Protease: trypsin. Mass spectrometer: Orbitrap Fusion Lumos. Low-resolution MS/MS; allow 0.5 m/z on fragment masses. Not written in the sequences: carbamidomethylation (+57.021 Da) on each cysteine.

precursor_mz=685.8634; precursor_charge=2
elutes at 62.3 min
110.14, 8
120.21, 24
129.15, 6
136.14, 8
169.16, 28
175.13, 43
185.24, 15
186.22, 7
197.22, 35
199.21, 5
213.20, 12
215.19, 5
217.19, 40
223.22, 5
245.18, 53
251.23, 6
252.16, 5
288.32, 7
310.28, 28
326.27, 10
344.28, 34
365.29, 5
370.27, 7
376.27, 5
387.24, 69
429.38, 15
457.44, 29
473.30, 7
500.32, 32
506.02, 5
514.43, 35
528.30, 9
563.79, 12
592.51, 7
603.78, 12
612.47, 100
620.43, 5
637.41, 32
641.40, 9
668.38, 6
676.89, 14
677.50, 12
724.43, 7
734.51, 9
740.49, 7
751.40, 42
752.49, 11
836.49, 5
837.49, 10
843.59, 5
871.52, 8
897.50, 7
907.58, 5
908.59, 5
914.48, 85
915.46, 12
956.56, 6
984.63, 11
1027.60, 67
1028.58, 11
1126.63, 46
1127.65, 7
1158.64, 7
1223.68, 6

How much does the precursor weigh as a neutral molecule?
A neutral mass of 1369.712 Da follows from (m/z − 1.00728) × 2.

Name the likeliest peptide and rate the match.
1) FPVLYNHLPDR: near certain, 99%

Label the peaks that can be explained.
612.47 y(10)++
914.48 y(7)
387.24 y(3)
1027.60 y(8)
245.18 b(2)
1126.63 y(9)
175.13 y(1)
751.40 y(6)
217.19 a(2)
514.43 y(8)++
344.28 b(3)
637.41 y(5)
500.32 y(4)
457.44 b(4)
310.28 y(5)-H2O++
429.38 a(4)
676.89 prec-H2O++
915.46 y(7) iso1
563.79 y(9)++
752.49 y(6) iso1
1028.58 y(8) iso1
984.63 b(8)
326.27 b(3)-H2O
734.51 b(6)
871.52 b(7)
110.14 H immonium
136.14 Y immonium
1127.65 y(9) iso1
370.27 y(3)-NH3
897.50 y(7)-NH3
956.56 a(8)
1223.68 y(10)
376.27 y(6)++

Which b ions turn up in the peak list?
b2, b3, b4, b6, b7 and b8.

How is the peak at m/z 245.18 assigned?
The peak at m/z 245.18 is assigned to b(2), which represents the first 2 residues (FP), charge 1+.

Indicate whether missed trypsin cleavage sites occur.
Missed cleavages: none.